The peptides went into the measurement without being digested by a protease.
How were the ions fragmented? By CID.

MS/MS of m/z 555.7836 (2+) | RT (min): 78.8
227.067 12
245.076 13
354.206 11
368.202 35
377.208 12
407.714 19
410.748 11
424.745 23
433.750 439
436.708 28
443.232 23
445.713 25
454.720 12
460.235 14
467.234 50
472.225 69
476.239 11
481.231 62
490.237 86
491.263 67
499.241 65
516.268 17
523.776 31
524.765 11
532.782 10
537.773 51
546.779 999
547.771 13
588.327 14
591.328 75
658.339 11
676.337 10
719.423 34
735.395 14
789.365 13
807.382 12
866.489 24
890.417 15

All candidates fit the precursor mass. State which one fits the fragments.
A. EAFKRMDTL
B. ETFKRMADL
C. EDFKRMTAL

C; EDFKRMTAL. A count of matched b and y ions gives 2 for A, 2 for B and 10 for C.

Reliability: near certain, 99%
Assignments: b2-H2O (227.067), b2 (245.076), y7-H2O²⁺ (424.745), y7²⁺ (433.750), b7-H2O²⁺ (445.713), b7²⁺ (454.720), RMTA internal (460.235), b8-H2O²⁺ (481.231), b8²⁺ (490.237), y8²⁺ (491.263), p-H2O²⁺ (546.779), y5 (591.328), b5 (676.337), y6 (719.423), b6-H2O (789.365), b6 (807.382), y7 (866.489), b7-H2O (890.417)